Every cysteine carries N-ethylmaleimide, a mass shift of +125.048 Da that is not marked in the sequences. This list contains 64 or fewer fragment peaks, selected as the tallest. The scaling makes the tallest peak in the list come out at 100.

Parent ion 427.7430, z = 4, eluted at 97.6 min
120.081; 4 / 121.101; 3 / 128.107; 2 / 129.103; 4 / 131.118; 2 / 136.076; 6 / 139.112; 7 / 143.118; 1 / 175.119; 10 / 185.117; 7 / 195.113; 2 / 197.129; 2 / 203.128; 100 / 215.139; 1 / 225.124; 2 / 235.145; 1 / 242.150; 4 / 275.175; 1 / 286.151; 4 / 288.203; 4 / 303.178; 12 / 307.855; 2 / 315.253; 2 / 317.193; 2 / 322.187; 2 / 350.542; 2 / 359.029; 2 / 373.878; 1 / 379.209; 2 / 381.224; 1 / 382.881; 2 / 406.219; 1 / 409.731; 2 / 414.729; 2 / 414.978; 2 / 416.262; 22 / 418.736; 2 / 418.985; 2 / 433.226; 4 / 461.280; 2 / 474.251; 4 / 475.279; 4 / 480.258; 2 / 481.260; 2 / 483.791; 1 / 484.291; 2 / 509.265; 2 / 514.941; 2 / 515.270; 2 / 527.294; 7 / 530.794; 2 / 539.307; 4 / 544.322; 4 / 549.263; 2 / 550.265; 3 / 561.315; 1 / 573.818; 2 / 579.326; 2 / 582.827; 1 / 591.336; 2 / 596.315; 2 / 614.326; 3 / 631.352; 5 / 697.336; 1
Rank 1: LQHSLKELQSQLQR
P(correct): 0.99
Elemental formula: C73H126N24O23 | Calculated mass: 1706.9428 Da | Cleavages seen: 10 of 13 | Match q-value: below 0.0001 | Protein match: Nuclear pore complex protein Nup154 (Nup154, Q9V463) | Species: Drosophila melanogaster | Measured neutral mass: 1706.943 Da | Order not shown by the fragments: L1-Q2, S4-L5, K6-E7
Matched peaks:
175.119 y_1
225.124 b_2-NH3
242.150 b_2
286.151 y_2-NH3
303.178 y_2
379.209 b_3
409.731 b_7-H2O^2
416.262 y_3
418.736 b_7^2
475.279 b_8^2
527.294 y_4-NH3
530.794 b_9-NH3^2
539.307 b_9^2
544.322 y_4
561.315 b_5-H2O
573.818 b_10-H2O^2
579.326 b_5
582.827 b_10^2
614.326 y_5-NH3
631.352 y_5

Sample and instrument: Organism: Drosophila melanogaster. Digestion enzyme: trypsin. Instrument: Q Exactive Plus (fragmentation by HCD).